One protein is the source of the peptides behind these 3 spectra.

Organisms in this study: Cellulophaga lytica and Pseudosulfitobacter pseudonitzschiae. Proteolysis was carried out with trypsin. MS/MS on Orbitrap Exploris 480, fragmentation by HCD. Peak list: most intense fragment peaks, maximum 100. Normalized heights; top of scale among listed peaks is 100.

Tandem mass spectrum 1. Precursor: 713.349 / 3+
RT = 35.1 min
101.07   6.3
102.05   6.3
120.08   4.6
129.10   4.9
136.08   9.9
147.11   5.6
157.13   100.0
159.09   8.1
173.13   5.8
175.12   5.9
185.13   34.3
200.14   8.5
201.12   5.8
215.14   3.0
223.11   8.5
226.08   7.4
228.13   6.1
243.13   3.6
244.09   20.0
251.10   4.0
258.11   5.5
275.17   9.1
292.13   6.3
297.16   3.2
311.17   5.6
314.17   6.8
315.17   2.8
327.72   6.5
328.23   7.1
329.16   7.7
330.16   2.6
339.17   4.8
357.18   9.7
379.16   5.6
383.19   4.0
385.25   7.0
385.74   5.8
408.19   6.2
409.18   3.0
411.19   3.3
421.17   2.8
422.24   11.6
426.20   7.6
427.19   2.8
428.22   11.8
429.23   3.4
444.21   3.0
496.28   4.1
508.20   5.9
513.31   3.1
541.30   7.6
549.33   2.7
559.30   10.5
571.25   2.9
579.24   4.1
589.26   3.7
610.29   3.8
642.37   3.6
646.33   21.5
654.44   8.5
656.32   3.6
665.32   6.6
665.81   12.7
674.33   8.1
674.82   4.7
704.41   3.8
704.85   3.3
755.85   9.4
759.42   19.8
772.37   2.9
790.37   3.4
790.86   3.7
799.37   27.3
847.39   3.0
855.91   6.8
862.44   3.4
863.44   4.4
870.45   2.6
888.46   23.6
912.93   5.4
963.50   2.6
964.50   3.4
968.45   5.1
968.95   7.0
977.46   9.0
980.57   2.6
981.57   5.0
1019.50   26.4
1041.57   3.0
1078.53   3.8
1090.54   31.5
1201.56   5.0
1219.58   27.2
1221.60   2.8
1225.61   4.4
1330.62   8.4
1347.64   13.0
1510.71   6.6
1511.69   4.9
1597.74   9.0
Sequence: AIENISYQEAMELSHFGAK
Est. probability: 99%
Also possible: n/a
Peak annotations:
mz,ion
147.11,y1+
275.17,y3+
422.24,y4+
559.30,y5+
646.33,y6+
759.42,y7+
888.46,y8+
1019.50,y9+
1090.54,y10+
1219.58,y11+
610.29,y11++
1347.64,y12+
674.33,y12++
1510.71,y13+
755.85,y13++
1597.74,y14+
799.37,y14++
855.91,y15++
912.93,y16++
977.46,y17++
185.13,b2+
314.17,b3+
428.22,b4+
541.30,b5+
129.10,y1-H2O+
200.14,y2-H2O+
201.12,y2-NH3+
870.45,y8-H2O+
1201.56,y11-H2O+
1330.62,y12-NH3+
665.32,y12-H2O++
665.81,y12-NH3++
790.37,y14-H2O++
790.86,y14-NH3++
968.45,y17-H2O++
968.95,y17-NH3++
411.19,b4-NH3+
157.13,a2+
513.31,a5+
215.14,int. IE-CO
223.11,int. SY-CO
226.08,int. EN-H2O
228.13,int. NI
243.13,int. IE
244.09,int. EN
251.10,int. SY
258.11,int. QE
292.13,int. YQ
339.17,int. IEN-H2O
357.18,int. IEN
379.16,int. SYQ
421.17,int. YQE
444.21,int. ENIS
508.20,int. SYQE
101.07,Imm-Q
102.05,Imm-E
120.08,Imm-F
136.08,Imm-Y

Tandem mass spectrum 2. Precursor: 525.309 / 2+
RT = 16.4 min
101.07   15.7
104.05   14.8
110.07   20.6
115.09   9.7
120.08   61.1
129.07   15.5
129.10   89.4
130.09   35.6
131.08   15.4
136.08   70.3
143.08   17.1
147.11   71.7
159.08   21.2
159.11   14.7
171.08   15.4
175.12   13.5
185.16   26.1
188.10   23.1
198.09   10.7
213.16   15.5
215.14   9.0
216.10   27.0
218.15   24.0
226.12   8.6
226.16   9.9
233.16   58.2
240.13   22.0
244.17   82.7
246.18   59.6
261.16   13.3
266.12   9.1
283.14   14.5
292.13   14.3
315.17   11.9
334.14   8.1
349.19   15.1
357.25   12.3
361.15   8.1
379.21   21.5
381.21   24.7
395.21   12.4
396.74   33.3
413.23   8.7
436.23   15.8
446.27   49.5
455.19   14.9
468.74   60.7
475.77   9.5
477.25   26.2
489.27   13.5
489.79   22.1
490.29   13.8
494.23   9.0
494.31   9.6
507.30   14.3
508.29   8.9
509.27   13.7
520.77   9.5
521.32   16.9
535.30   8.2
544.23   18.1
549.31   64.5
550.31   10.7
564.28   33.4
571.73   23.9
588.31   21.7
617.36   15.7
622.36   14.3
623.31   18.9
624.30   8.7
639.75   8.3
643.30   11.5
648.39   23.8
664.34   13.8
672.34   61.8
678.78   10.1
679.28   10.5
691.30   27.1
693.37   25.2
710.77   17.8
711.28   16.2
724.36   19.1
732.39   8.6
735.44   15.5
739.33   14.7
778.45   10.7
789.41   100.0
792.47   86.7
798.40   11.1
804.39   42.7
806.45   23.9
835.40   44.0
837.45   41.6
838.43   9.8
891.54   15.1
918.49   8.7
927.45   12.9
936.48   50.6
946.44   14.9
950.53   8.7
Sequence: ASVGLQHIPK
Est. probability: 99%
Also possible: n/a
Peak annotations:
mz,ion
147.11,y1+
244.17,y2+
357.25,y3+
494.31,y4+
622.36,y5+
792.47,y7+
396.74,y7++
891.54,y8+
446.27,y8++
489.79,y9++
159.08,b2+
315.17,b4+
693.37,b7+
806.45,b8+
129.10,y1-H2O+
130.09,y1-NH3+
226.16,y2-H2O+
240.13,b3-H2O+
131.08,a2+
379.21,int. LQH
436.23,int. GLQH
101.07,Imm-Q
110.07,Imm-H

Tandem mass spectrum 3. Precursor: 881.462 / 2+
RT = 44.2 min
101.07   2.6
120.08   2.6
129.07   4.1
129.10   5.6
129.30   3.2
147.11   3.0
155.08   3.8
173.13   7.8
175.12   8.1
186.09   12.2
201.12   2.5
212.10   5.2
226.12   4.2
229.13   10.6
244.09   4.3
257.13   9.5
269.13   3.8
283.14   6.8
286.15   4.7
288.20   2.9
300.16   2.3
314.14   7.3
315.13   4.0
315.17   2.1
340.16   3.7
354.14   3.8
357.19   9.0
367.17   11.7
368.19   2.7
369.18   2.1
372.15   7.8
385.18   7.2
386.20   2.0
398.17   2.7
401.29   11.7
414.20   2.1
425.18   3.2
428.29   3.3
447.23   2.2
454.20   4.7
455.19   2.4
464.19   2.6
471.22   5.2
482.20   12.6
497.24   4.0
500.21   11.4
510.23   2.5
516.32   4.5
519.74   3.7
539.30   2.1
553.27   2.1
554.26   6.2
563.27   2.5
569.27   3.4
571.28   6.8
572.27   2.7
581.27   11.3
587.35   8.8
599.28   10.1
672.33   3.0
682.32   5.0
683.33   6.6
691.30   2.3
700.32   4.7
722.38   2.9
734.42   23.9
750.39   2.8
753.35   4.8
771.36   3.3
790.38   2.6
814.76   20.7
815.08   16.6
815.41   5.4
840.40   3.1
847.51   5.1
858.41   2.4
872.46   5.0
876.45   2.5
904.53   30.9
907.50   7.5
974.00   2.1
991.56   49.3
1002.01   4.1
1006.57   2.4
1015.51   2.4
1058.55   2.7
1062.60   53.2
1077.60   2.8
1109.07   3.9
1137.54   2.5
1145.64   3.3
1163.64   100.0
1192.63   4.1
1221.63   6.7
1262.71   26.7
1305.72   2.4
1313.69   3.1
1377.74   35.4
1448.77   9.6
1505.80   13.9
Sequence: GAGAGADVTASGIFADIIR
Est. probability: 99%
Also possible: n/a
Peak annotations:
mz,ion
175.12,y1+
288.20,y2+
401.29,y3+
516.32,y4+
587.35,y5+
734.42,y6+
847.51,y7+
904.53,y8+
991.56,y9+
1062.60,y10+
1163.64,y11+
1262.71,y12+
1377.74,y13+
1448.77,y14+
1505.80,y15+
129.07,b2+
186.09,b3+
257.13,b4+
314.14,b5+
385.18,b6+
500.21,b7+
599.28,b8+
700.32,b9+
771.36,b10+
1145.64,y11-H2O+
367.17,b6-H2O+
482.20,b7-H2O+
581.27,b8-H2O+
682.32,b9-H2O+
753.35,b10-H2O+
101.07,a2+
229.13,a4+
286.15,a5+
357.19,a6+
571.28,a8+
872.46,parent-H2O++
173.13,int. VT-CO
201.12,int. VT
244.09,int. GAD
120.08,Imm-F
Likely interfering peptide: EGLAQMNLLVEDWGGK (2+), giving y1+ 147.11, b3+ 300.16, y4+ 447.23, y6+ 691.30, y7+ 790.38

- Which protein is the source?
  Aspartate kinase (Celly_2410, F0RHG1, Cellulophaga lytica).

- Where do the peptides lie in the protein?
  AIENISYQEAMELSHFGAK (243-261), ASVGLQHIPK (753-762), GAGAGADVTASGIFADIIR (792-810).

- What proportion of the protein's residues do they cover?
  Sequence coverage is 6% (48 of 814 residues).